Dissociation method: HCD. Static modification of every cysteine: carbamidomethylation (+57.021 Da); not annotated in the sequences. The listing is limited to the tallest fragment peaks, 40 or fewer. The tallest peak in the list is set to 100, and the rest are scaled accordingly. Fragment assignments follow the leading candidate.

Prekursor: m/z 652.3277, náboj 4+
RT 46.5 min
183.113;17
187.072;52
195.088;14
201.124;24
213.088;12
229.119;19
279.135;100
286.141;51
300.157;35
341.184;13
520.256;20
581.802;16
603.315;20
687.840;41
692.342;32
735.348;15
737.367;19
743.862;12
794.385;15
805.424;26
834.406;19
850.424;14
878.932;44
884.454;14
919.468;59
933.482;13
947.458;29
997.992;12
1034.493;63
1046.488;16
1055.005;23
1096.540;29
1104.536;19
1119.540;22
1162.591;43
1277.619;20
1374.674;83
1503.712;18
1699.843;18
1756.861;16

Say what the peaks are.
279.135,y_2 +PY
692.342,y_5 +RQE
805.424,y_6 +I
919.468,y_7 +N
1034.493,y_8 +D
1162.591,y_9 +K
581.802,y_9++
1277.619,y_10 +D
1374.674,y_11 +P
687.840,y_11++
1503.712,y_12 +E
1699.843,y_14 +PV
850.424,y_14++
1756.861,y_15 +G
878.932,y_15++
947.458,y_16++ +H
997.992,y_17++ +T
1055.005,y_18++ +N
1104.536,y_19++ +V
300.157,b_3 +LGE
1046.488,y_18-NH3++
187.072,GE internal
195.088,HG internal
201.124,EV-CO internal
213.088,PD internal
229.119,EV internal
286.141,GEV internal
341.184,PDK internal

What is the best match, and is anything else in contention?
LGEVVNTHGPVEPDKDNIRQEPY - high, 99%

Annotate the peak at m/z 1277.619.
It is y_10 at m/z 1277.619: the last 10 residues (DKDNIRQEPY), charge 1+.

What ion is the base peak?
That peak, m/z 279.135, is y_2: the last 2 residues (PY), charge 1+.